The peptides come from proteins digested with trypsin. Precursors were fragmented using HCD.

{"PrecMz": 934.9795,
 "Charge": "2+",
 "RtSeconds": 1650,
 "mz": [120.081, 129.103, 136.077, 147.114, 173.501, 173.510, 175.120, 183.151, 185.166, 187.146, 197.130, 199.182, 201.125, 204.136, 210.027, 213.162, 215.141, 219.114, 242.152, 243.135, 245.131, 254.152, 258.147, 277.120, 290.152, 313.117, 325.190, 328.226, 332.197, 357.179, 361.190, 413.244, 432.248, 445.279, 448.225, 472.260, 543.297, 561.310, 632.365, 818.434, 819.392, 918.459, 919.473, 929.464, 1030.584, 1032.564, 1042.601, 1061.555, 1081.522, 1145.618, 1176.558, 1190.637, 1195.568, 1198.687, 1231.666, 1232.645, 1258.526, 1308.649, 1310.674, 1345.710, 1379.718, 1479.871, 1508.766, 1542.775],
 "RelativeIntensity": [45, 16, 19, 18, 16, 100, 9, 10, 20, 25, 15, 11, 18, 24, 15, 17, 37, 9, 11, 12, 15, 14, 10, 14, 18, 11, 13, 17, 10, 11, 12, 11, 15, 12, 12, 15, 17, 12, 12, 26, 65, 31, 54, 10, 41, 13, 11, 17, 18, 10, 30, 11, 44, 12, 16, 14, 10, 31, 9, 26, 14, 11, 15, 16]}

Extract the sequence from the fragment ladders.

From precursor m/z 934.9795 and charge 2+, the neutral mass comes to 1867.944 Da.

y ions in order from the C-terminus, measured from water plus a proton (19.018):
y1 147.114: +128.096 = K
y2 204.136: +57.022 = G
y3 332.197: +128.061 = Q
y4 445.279: +113.082 = L/I
y 819.392: +374.113 = an unread stretch
y 918.459: +99.067 = V
y 1081.522: +163.063 = Y
y 1195.568: +114.046 = N
y 1308.649: +113.081 = L/I
y 1508.766: +200.117 = possibly L/I + S, or T + V
From the final y ion to the whole peptide (MH+): 360.19 = an unread stretch

The b ladder begins at 1.007 (a proton) and is read from the N-terminus:
b 290.152: +289.145 = an unread stretch
b 361.190: +71.038 = A
b 448.225: +87.035 = S
b 561.310: +113.085 = L/I

Reading, N- to C-terminus: [289.145 Da]ASLLNYV[374.113 Da]LQGK (unresolved stretches are given as masses). Any L could be I.

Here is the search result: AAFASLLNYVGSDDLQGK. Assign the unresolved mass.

Gap 289.145 -> AAF (289.143)
Gap 374.113 -> GSDD (374.107)
Whole peptide: calculated 1867.932 Da, measured 1867.944.

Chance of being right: 99%
Assignments: imm. F (120.081), y1-H2O (129.103), imm. Y (136.077), y1 (147.114), y2 (204.136), b3 (290.152), y3 (332.197), internal DLQ (357.179), b4 (361.190), y4 (445.279), b5 (448.225), b6-H2O (543.297), b6 (561.310), y8 (819.392), y9 (918.459), b10-H2O (1032.564), y10 (1081.522), y11 (1195.568), y12 (1308.649), y14 (1508.766)